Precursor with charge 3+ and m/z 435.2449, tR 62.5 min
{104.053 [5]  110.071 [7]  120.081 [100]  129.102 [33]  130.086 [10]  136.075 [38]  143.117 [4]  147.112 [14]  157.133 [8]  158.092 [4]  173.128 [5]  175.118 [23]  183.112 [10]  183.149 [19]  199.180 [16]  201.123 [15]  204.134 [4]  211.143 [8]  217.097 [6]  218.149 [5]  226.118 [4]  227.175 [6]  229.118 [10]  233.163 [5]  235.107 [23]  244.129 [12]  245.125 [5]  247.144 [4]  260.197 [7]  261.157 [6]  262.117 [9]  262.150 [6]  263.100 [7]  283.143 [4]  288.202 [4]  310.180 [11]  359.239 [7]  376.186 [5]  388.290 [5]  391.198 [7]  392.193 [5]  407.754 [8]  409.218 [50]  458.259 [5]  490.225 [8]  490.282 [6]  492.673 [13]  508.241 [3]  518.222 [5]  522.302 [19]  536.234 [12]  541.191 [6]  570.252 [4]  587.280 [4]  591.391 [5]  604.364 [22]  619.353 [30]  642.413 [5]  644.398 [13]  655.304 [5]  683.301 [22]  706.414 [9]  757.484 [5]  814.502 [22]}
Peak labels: {"y1": 147.112, "y2": 260.197, "y3": 388.290, "y5": 604.364, "y7": 814.502, "y7++": 407.754, "b2": 229.118, "b3": 376.186, "b4": 490.225, "b5": 587.280, "y1-H2O": 129.102, "y1-NH3": 130.086, "b5-NH3": 570.252, "a2": 201.123, "int. LTDK": 458.259, "imm(F)": 120.081}
Peptide: LDFNPLTDKLK
Match confidence: high
Modified residues: none
Calculated mass: 1302.7184 Da
Precursor mass error: -4.2 ppm
Bond coverage: 8 of 10
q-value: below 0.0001
Source protein: Aconitate hydratase, mitochondrial (A0A7M7IW42)
Position in protein: 511-521
Taxon: Nasonia vitripennis
Precursor neutral mass: 1302.713 Da
Apparently also in the isolation window: KDEYFPIFSR [z=3] - y1 175.118, b2 244.129, y2 262.150, y3 409.218, y4 522.302, b4 536.234, y5 619.353, b5 683.301

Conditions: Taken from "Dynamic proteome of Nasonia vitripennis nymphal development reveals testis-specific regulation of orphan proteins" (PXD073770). The analysed material came from Nasonia vitripennis. Peptides were generated by digestion with trypsin. MS used: Q Exactive HF.